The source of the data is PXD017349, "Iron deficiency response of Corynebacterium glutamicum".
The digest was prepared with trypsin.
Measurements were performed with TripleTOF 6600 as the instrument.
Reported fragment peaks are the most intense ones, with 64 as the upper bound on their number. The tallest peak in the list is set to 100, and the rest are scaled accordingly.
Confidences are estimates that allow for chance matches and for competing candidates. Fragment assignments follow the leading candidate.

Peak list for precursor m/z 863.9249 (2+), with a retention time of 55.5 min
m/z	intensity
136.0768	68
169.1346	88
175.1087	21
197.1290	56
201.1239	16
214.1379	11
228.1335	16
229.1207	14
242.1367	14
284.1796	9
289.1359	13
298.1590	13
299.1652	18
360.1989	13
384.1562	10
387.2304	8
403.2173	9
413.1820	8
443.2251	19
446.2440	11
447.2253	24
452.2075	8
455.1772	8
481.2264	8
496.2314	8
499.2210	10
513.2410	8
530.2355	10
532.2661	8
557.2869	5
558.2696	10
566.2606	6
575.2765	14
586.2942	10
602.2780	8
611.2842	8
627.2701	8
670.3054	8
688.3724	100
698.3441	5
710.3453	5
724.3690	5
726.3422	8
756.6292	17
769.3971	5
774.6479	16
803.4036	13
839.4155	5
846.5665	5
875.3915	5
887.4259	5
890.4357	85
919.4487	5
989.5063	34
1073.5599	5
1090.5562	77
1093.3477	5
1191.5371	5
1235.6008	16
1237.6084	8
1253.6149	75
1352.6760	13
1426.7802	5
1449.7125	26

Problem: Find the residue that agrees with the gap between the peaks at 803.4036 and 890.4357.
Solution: It works out to 87.0321, which fits serine (S) (residue mass 87.0320).

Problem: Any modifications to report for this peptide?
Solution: The answer is no.

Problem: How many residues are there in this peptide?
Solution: The peptide has 16 residues.

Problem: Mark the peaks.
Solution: 360.1989 [y3 +NAR] | 447.2253 [y4 +S] | 688.3724 [y6 +LQ] | 803.4036 [y7 +D] | 890.4357 [y8 +S] | 989.5063 [y9 +V] | 1090.5562 [y10 +T] | 1253.6149 [y11 +Y] | 1352.6760 [y12 +V] | 1449.7125 [y13 +P] | 557.2869 [y5-H2O] | 558.2696 [y5-NH3] | 1235.6008 [y11-H2O] | 169.1346 [int PV-CO] | 197.1290 [int PV] | 201.1239 [int TV] | 229.1207 [int DL] | 443.2251 [int LQSN] | 136.0768 [imm(Y)]

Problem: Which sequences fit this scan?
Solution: GGYPVYTVSDLQSNAR
Match probability: 99%

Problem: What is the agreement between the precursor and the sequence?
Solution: The theoretical value, m/z 863.9234, yields a relative error of +1.8 ppm.

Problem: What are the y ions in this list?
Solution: y3, y4, y6, y7, y8, y9, y10, y11, y12 and y13.

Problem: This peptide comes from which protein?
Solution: UPF0182 protein Cgl0786/cg0896 (Cgl0786, Q8NS93), residues 465 to 480.

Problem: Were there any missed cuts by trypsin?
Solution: None.